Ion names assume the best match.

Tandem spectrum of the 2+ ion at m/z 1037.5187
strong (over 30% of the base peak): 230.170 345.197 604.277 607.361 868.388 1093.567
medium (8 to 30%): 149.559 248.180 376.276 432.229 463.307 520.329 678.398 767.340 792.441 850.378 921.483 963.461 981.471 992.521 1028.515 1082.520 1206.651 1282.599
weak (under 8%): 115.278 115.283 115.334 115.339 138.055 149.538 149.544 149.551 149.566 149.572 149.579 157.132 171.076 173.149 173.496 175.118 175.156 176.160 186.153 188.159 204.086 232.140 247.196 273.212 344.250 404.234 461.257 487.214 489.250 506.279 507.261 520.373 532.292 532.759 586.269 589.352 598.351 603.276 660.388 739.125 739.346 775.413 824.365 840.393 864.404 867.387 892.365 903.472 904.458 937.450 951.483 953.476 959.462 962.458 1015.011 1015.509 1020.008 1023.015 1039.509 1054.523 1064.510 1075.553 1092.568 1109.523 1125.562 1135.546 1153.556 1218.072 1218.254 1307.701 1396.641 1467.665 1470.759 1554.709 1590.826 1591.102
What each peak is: intact tag at 230.170 | b1 at 345.197 | y1 at 376.276 | a2 at 404.234 | b2 at 432.229 | a3 at 461.257 | y2 at 463.307 | b3 at 489.250 | y3 at 520.329 | b4-18 at 586.269 | y4-18 at 589.352 | b4 at 604.277 | y4 at 607.361 | y5-18 at 660.388 | y5 at 678.398 | a5 at 739.346 | b5 at 767.340 | y6-17 at 775.413 | y6 at 792.441 | a6 at 840.393 | b6-18 at 850.378 | b6 at 868.388 | y7-18 at 903.472 | y7-17 at 904.458 | y7 at 921.483 | a7 at 953.476 | b7-18 at 963.461 | b7 at 981.471 | y8 at 992.521 | prec-18^2 at 1028.515 | a8 at 1054.523 | b8-18 at 1064.510 | y9-18 at 1075.553 | b8 at 1082.520 | y9 at 1093.567 | a9 at 1125.562 | b9-18 at 1135.546 | b9 at 1153.556 | y10 at 1206.651 | b10 at 1282.599 | y11 at 1307.701 | b11 at 1396.641 | y12 at 1470.759 | b13 at 1554.709
Leading candidate: [TMT6plex]-DSGDYTITAENASGSK[TMT6plex], 0.99
Modified residues: a TMT 6/10/11-plex tag on the N-terminus and a TMT 6/10/11-plex tag on K16 | Formula: C81[13C]8H142N20[15N]2O34 | Precursor mass error: -1.9 ppm | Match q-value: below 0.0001

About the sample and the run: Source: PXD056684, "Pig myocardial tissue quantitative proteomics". The sample was obtained from Sus scrofa domesticus. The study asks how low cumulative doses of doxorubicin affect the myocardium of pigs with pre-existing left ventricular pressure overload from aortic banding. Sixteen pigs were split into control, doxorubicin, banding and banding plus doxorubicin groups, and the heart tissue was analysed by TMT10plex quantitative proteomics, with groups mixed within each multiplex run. Cleavage enzyme: trypsin. The instrument was Orbitrap Fusion, and the fragmentation method was HCD.